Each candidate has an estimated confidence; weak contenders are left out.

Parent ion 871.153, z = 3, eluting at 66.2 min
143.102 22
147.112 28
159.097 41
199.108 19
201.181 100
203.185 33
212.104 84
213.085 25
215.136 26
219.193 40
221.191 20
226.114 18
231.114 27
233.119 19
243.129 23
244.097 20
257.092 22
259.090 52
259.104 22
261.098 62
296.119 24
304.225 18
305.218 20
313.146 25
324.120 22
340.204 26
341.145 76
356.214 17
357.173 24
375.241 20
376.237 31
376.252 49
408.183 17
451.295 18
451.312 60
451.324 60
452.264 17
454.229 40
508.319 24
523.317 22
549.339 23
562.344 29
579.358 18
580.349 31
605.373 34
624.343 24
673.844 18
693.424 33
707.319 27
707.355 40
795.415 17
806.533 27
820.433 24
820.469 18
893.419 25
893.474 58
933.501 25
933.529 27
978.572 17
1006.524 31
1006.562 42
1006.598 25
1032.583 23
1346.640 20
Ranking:
- [+304.2054]-ATDDIIVNWVNGTLSEAGK[+304.2054] (probable)
Theoretical neutral mass: 2610.4115 Da | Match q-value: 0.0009 | From protein: Plastin-3 (Pls3, Q63598) | Protein positions: 519-537 | Taxon: Rattus norvegicus | Observed mass: 2610.437 Da | Stretches of unproven order: T2-D4, N8-G18
Fragment assignments:
143.102 22 unknown
147.112 28 unknown
159.097 41 unknown
199.108 19 unknown
201.181 100 unknown
203.185 33 unknown
212.104 84 unknown
213.085 25 unknown
215.136 26 unknown
219.193 40 unknown
221.191 20 unknown
226.114 18 unknown
231.114 27 unknown
233.119 19 unknown
243.129 23 unknown
244.097 20 unknown
257.092 22 unknown
259.090 52 unknown
259.104 22 unknown
261.098 62 unknown
296.119 24 unknown
304.225 18 unknown
305.218 20 unknown
313.146 25 unknown
324.120 22 unknown
340.204 26 unknown
341.145 76 unknown
356.214 17 unknown
357.173 24 unknown
375.241 20 unknown
376.237 31 unknown
376.252 49 b1
408.183 17 unknown
451.295 18 unknown
451.312 60 unknown
451.324 60 y1
452.264 17 unknown
454.229 40 unknown
508.319 24 unknown
523.317 22 unknown
549.339 23 unknown
562.344 29 y3-NH3
579.358 18 unknown
580.349 31 unknown
605.373 34 unknown
624.343 24 unknown
673.844 18 unknown
693.424 33 unknown
707.319 27 unknown
707.355 40 b4
795.415 17 unknown
806.533 27 unknown
820.433 24 b5
820.469 18 unknown
893.419 25 unknown
893.474 58 unknown
933.501 25 unknown
933.529 27 b6
978.572 17 unknown
1006.524 31 unknown
1006.562 42 unknown
1006.598 25 unknown
1032.583 23 b7
1346.640 20 unknown

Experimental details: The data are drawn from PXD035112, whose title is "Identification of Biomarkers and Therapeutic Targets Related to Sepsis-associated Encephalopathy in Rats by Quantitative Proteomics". The biological source of the sample is Rattus norvegicus. Conditions of this sample: strain: Sprague-Dawley; material: whole brain tissue; time: 24 h after surgery; mixed groups: cecal ligation and puncture sepsis and sham surgery. The peptides result from digestion with trypsin. The data come from TripleTOF 5600.